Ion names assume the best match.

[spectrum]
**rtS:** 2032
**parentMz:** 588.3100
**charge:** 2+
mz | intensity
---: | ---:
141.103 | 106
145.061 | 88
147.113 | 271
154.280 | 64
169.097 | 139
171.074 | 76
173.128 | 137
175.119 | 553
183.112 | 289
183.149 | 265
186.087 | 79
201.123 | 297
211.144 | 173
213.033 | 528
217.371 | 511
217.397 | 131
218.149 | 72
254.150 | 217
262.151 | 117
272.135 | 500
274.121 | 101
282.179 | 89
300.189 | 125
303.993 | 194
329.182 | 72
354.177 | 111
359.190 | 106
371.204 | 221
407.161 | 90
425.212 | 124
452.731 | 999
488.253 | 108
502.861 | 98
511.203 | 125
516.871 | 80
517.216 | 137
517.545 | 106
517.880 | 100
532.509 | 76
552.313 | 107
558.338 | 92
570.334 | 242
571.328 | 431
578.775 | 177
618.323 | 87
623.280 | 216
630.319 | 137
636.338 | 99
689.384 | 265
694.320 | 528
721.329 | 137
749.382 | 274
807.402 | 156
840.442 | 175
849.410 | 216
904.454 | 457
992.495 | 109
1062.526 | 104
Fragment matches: y(1)+ +K 147.113; y(2)+ +A 218.149; y(6)+ 623.280; y(7)+ +A 694.320; y(8)+ +L 807.402; y(9)+ +P 904.454; y(9)++ 452.731; y(10)++ +A 488.253; y(11)+ +S 1062.526; b(2)+ +LS 201.123; y(4)-H2O+ 371.204; y(7)-CH4SO+ 630.319; b(2)-H2O+ 183.112; b(3)-H2O+ 254.150; a(2)+ 173.128; int(APL) 282.179
Best match: LSAPLASM(+15.99)GNAK
Match probability: 99%
Cleavages seen: 8 of 11; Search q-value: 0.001; Species: Bos taurus; Neutral mass: 1174.605 Da

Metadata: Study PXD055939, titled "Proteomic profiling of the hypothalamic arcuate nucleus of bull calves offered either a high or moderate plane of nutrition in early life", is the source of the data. Organism: Bos taurus. Conditions of this sample: material: hypothalamic arcuate nucleus. Peptides were generated by digestion with trypsin. The measurements used Q Exactive HF as the mass spectrometer and HCD for fragmentation.